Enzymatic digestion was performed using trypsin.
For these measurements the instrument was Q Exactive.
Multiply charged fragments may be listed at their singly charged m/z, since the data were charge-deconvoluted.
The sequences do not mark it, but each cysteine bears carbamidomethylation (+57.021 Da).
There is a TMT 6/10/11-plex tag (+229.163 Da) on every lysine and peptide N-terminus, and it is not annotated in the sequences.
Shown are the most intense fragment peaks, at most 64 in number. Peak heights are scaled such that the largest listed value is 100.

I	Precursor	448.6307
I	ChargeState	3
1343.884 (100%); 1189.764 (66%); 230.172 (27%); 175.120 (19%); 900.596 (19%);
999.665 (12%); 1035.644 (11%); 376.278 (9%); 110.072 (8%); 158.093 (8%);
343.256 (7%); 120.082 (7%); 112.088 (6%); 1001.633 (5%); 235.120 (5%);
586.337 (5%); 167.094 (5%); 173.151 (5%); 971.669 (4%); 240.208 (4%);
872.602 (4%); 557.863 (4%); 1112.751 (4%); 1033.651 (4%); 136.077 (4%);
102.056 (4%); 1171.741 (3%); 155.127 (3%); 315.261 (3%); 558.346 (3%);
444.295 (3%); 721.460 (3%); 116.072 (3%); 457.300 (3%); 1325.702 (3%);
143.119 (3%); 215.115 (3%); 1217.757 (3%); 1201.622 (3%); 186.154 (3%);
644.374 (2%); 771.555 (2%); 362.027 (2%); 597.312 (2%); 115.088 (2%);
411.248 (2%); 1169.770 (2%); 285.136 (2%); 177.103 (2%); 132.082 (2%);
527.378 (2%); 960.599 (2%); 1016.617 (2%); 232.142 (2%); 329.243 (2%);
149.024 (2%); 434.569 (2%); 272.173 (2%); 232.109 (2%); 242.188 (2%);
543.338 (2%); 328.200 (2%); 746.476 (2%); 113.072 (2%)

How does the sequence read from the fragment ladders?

The precursor sits at m/z 448.6307 with charge 3+, so the neutral mass is 1342.870 Da.

The y ions, taken from the C-terminus, build up from water plus a proton (19.018):
y1 175.120: +156.102 = R
y2 232.142: +57.022 = G
y4 444.295: +212.153 = a gap that may be L/I + V (this step gives no order)
y6 644.374: +200.079 = a gap that may be A + E (this step gives no order)
y7 1001.633: +357.259 = K(+229.16)
Intact peptide (MH+) less the final y ion: 342.24 = L/I with the terminal +229.16

b ions read from the N-terminal end; the starting point is a proton (1.007):
b1 343.256: +342.249 = L/I with the terminal +229.16
b3 771.555: +428.299 = a gap that may be A + K(+229.16) (this step gives no order)
b4 900.596: +129.041 = E
b5 999.665: +99.069 = V
b6 1112.751: +113.086 = L/I
b7 1169.770: +57.019 = G
Going from the last b ion to the whole peptide (MH+ minus water): 156.10 = R

The complement of y 644.374 lies 71.04 from b 771.555: A

This spectrum was matched to LKAEVLGR, which has a computed mass of 1342.870 Da. The steps do not tell L from I, so the letters chosen there are not shown by the ladders.

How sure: confident, 99%
What each peak is:
175.120: y1
232.142: y2
444.295: y4
644.374: y6
1001.633: y7
343.256: b1
771.555: b3
900.596: b4
999.665: b5
1112.751: b6
1169.770: b7
158.093: y1-NH3
215.115: y2-NH3
328.200: y3-NH3
315.261: a1
872.602: a4
971.669: a5
1343.884: prec
558.346: int(KAE)
102.056: immonium E
112.088: immonium R-NH3
230.172: intact tag